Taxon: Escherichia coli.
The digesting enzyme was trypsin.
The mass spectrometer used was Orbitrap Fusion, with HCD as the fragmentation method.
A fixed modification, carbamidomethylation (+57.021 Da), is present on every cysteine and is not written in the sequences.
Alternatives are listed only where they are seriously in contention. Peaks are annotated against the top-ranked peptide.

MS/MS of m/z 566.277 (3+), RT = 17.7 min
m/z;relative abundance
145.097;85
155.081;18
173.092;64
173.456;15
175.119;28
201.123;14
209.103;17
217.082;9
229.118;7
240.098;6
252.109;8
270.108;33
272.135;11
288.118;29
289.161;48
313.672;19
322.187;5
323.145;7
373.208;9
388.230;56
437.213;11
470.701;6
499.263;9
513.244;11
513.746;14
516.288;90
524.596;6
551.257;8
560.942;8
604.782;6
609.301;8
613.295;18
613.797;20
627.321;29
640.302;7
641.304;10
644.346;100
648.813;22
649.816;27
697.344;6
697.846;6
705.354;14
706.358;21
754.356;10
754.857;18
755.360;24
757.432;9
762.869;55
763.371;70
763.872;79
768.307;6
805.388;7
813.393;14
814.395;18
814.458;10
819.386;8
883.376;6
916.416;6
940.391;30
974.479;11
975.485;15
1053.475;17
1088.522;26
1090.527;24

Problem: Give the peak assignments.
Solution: 175.119 y1, 289.161 y2, 388.230 y3, 516.288 y4, 644.346 y5, 757.432 y6, 814.458 y7, 974.479 y8, 1088.522 y9, 613.295 y10++, 648.813 y11++, 705.354 y12++, 762.869 y13++, 813.393 y14++, 173.092 b2, 288.118 b3, 609.301 b6, 883.376 b8, 940.391 b9, 470.701 b9++, 1053.475 b10, 272.135 y2-NH3, 499.263 y4-NH3, 627.321 y5-NH3, 604.782 y10-NH3++, 640.302 y11-NH3++, 754.356 y13-NH3++, 155.081 b2-H2O, 270.108 b3-H2O, 145.097 a2, 201.123 DI-CO internal, 209.103 AH internal, 217.082 TD internal, 229.118 DI internal, 252.109 HN internal, 322.187 IAH internal, 323.145 AHN internal, 437.213 DIAH internal, 613.797 y10++ isotope, 754.857 y13-NH3++ isotope, 755.360 y13-NH3++ 2nd isotope, 763.371 y13++ isotope, 763.872 y13++ 2nd isotope

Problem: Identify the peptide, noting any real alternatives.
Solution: ATDIAHNCGLQQVNR (99%)